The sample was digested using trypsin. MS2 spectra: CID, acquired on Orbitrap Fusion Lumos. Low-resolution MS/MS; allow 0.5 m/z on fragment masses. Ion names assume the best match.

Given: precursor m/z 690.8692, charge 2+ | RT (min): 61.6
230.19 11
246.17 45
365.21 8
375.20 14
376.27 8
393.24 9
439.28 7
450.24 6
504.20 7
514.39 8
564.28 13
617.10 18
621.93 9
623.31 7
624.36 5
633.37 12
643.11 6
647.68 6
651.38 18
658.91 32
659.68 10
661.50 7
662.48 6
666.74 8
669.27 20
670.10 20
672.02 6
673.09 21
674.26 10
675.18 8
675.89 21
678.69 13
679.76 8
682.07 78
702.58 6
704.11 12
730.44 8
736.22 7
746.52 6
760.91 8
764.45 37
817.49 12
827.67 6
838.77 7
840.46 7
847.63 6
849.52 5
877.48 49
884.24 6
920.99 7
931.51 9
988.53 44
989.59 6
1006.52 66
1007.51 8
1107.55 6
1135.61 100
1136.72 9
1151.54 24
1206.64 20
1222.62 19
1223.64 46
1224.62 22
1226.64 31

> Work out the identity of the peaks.
246.17 (y2 +AR), 375.20 (y3 +E), 504.20 (y4 +E), 730.44 (y6 +LL), 817.49 (y7 +S), 931.51 (y8 +N), 988.53 (y9 +G), 393.24 (b1 +[TMT6plex]-Y), 450.24 (b2 +G), 564.28 (b3 +N), 651.38 (b4 +S), 764.45 (b5 +L), 877.48 (b6 +L), 1006.52 (b7 +E), 1135.61 (b8 +E), 1206.64 (b9 +A), 633.37 (b4-18), 746.52 (b5-18), 365.21 (a1), 623.31 (a4), 849.52 (a6), 1107.55 (a8), 682.07 (prec-18(2+)), 1007.51 (b7 M+1), 1136.72 (b8 M+1)

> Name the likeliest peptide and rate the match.
[TMT6plex]-YGNSLLEEAR
Estimated confidence: 99%

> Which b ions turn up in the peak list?
b1, b2, b3, b4, b5, b6, b7, b8 and b9.

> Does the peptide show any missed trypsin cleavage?
No.

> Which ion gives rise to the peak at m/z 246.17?
m/z 246.17 = y2; the last 2 residues (AR), charge 1+.

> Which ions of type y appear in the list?
y2, y3, y4, y6, y7, y8 and y9.